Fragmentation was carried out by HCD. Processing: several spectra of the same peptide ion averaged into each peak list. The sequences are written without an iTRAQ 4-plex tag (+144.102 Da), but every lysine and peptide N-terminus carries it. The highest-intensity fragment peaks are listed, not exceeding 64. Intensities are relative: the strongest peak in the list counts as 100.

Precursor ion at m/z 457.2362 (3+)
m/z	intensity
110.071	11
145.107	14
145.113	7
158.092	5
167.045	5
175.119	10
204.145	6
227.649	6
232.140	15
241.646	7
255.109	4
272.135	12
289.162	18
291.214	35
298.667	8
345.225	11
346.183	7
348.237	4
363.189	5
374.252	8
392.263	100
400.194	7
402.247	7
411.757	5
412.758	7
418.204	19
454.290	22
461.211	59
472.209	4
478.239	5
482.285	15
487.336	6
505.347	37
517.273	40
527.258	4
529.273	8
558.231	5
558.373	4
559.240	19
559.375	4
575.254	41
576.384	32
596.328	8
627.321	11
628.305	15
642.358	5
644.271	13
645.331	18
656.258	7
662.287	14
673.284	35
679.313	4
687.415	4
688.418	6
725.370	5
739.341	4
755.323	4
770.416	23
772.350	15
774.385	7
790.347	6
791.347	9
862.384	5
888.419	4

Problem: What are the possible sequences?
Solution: SLHNEQVENR
Conf.: 0.99

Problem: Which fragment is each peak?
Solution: 175.119 (y1), 289.162 (y2), 418.204 (y3), 517.273 (y4), 645.331 (y5), 888.419 (y7), 232.140 (b1), 345.225 (b2), 482.285 (b3), 241.646 (b3^2), 596.328 (b4), 298.667 (b4^2), 725.370 (b5), 363.189 (b5^2), 158.092 (y1-NH3), 272.135 (y2-NH3), 400.194 (y3-H2O), 627.321 (y5-H2O), 628.305 (y5-NH3), 204.145 (a1), 454.290 (a3), 110.071 (Imm-H), 145.107 (intact tag)

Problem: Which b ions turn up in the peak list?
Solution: b1, b2, b3, b4 and b5.